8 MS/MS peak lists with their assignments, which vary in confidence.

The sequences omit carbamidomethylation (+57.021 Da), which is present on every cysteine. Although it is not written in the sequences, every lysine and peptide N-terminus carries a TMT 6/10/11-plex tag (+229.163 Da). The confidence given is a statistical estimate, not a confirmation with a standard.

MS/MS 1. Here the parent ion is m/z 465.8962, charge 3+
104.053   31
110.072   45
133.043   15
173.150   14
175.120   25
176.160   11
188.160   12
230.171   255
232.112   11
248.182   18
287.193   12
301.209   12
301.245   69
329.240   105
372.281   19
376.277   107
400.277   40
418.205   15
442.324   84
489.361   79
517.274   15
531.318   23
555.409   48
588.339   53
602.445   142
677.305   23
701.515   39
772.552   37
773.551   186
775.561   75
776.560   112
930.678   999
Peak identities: 175.120 y_1, 418.205 y_3, 517.274 y_4, 677.305 y_5, 287.193 b_1, 400.277 b_2, 531.318 b_3, 588.339 b_4, 372.281 a_2, 104.053 imm(M), 133.043 imm(C(cam)), 230.171 tag ion
Best candidate: GLMGMCVNER (90%)
Elemental formula: C53[13C]4H99N16[15N]O17S3 | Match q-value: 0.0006 | Precursor neutral mass: 1394.667 Da

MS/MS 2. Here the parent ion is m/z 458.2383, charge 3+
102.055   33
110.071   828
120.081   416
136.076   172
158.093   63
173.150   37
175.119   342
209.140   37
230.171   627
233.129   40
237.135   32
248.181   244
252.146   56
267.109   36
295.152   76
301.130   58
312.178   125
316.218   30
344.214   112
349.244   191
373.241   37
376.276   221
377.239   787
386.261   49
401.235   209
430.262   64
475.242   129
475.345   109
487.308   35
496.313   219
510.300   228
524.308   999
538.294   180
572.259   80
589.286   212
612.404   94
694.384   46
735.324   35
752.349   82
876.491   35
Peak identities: 175.119 y_1, 312.178 y_2, 475.242 y_3, 589.286 y_4, 752.349 y_5, 377.239 b_1, 524.308 b_2, 158.093 y_1-NH3, 295.152 y_2-NH3, 572.259 y_4-NH3, 735.324 y_5-NH3, 349.244 a_1, 496.313 a_2, 301.130 int. YH, 110.071 imm(H), 120.081 imm(F), 136.076 imm(Y), 230.171 tag ion
Best candidate: FFPYNYHR (99%)
Elemental formula: C65[13C]4H90N15[15N]O14 | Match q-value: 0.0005 | Precursor neutral mass: 1371.693 Da

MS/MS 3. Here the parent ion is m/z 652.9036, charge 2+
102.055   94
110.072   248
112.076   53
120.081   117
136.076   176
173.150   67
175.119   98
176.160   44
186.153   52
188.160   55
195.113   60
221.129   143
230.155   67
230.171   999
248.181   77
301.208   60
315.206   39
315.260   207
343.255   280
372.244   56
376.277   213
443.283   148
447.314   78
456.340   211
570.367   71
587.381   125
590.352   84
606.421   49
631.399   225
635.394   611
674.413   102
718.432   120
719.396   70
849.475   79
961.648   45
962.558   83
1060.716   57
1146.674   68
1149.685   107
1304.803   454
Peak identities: 376.277 y_1, 447.314 y_2, 631.399 y_4, 718.432 y_5, 849.475 y_6, 962.558 y_7, 343.255 b_1, 456.340 b_2, 587.381 b_3, 674.413 b_4, 315.260 a_1, 1304.803 precursor, 230.171 tag ion
Best candidate: ILMSPSAK (99%)
Elemental formula: C53[13C]8H107N11[15N]2O15S | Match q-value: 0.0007 | Precursor neutral mass: 1303.793 Da

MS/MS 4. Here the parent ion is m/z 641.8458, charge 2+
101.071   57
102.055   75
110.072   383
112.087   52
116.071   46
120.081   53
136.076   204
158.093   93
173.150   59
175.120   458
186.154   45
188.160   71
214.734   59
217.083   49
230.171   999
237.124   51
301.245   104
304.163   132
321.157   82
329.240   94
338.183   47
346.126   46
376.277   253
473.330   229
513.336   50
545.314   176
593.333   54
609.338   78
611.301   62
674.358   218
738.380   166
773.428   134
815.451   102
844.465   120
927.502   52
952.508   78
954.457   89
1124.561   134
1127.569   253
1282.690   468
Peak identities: 175.120 y_1, 338.183 y_2, 609.338 y_5, 738.380 y_6, 954.457 y_8, 329.240 b_1, 545.314 b_3, 674.358 b_4, 773.428 b_5, 844.465 b_6, 158.093 y_1-NH3, 321.157 y_2-NH3, 927.502 b_7-H2O, 301.245 a_1, 1282.690 precursor, 346.126 int. TDE, 102.055 imm(E), 112.087 imm(R-NH3), 136.076 imm(Y), 230.171 tag ion
Best candidate: VTDEVATYR (99%)
Elemental formula: C53[13C]4H92N13[15N]O19 | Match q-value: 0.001 | Precursor neutral mass: 1281.677 Da

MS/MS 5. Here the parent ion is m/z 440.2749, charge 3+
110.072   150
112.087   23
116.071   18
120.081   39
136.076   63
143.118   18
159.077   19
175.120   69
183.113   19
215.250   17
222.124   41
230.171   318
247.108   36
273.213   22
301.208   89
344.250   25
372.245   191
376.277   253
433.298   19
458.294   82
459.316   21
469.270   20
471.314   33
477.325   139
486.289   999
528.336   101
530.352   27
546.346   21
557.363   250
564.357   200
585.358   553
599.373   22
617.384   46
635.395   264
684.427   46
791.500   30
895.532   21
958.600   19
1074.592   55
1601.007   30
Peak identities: 376.277 y_1, 477.325 y_2, 564.357 y_3, 635.395 y_4, 301.208 b_1, 372.245 b_2, 486.289 b_3, 585.358 b_4, 684.427 b_5, 459.316 y_2-H2O, 546.346 y_3-H2O, 617.384 y_4-H2O, 273.213 a_1, 344.250 a_2, 458.294 a_3, 557.363 a_4, 159.077 int. AS, 230.171 tag ion
Best candidate: AANVVASTK (99%)
Elemental formula: C52[13C]8H105N13[15N]2O17 | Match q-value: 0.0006 | Precursor neutral mass: 1317.803 Da

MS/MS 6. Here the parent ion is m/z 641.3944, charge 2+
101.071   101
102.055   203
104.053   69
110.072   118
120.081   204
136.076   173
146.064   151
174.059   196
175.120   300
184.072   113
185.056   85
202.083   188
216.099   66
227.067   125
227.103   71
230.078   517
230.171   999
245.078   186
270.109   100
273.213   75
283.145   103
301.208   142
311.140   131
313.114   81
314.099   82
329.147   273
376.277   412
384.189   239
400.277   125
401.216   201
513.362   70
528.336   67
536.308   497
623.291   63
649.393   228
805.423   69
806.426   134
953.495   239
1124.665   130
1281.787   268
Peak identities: 376.277 y_1, 301.208 b_1, 400.277 b_2, 513.362 b_3, 273.213 a_1, 1281.787 precursor, 102.055 imm(E), 136.076 imm(Y), 230.171 tag ion
Best candidate: AVLTEYK (90%)
Elemental formula: C54[13C]8H102N10[15N]2O16 | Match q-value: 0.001 | Precursor neutral mass: 1280.774 Da

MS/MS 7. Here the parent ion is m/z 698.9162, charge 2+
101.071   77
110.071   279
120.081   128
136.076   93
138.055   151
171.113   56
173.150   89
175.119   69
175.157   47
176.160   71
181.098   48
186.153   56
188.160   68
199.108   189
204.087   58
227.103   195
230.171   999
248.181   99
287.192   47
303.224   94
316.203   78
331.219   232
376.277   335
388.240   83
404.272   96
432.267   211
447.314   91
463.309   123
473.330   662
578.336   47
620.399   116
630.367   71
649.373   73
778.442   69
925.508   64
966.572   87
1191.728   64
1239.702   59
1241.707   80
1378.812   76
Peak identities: 376.277 y_1, 473.330 y_2, 620.399 y_3, 331.219 b_1, 432.267 b_2, 630.367 b_4, 303.224 a_1, 404.272 a_2, 120.081 imm(F), 230.171 tag ion
Best candidate: TTPTFFPK (99%)
Elemental formula: C62[13C]8H107N11[15N]2O16 | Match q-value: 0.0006 | Precursor neutral mass: 1395.818 Da

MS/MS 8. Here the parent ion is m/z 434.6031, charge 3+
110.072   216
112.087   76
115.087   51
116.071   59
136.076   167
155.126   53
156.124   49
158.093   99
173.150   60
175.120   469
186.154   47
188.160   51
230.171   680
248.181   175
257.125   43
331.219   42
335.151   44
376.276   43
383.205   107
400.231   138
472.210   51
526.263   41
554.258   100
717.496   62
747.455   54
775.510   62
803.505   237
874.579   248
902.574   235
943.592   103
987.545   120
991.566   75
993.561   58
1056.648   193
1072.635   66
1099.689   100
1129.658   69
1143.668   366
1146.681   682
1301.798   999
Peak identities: 175.120 y_1, 400.231 y_4, 943.592 y_7, 803.505 b_3, 902.574 b_4, 1056.648 b_6, 158.093 y_1-NH3, 383.205 y_4-NH3, 331.219 a_1, 775.510 a_3, 874.579 a_4, 1301.798 precursor, 112.087 imm(R-NH3), 230.171 tag ion
Best candidate: ESKVPGAR (80%) or EVKSPGAR (20%)
More than one peptide fits the precursor and some of the fragments.
Precursor neutral mass: 1300.787 Da

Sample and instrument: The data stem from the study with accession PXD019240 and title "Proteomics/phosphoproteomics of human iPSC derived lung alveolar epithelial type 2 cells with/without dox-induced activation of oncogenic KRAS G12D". The sample was taken from Homo sapiens. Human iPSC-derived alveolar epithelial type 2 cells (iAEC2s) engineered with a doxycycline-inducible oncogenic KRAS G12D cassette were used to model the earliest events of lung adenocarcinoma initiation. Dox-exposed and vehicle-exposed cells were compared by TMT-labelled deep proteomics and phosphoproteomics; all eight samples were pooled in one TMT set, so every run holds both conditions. The peptides come from proteins digested with trypsin. Note that the instrument was Q Exactive HF-X. Processing: isotope clusters collapsed and converted to charge 1; other peaks left as measured.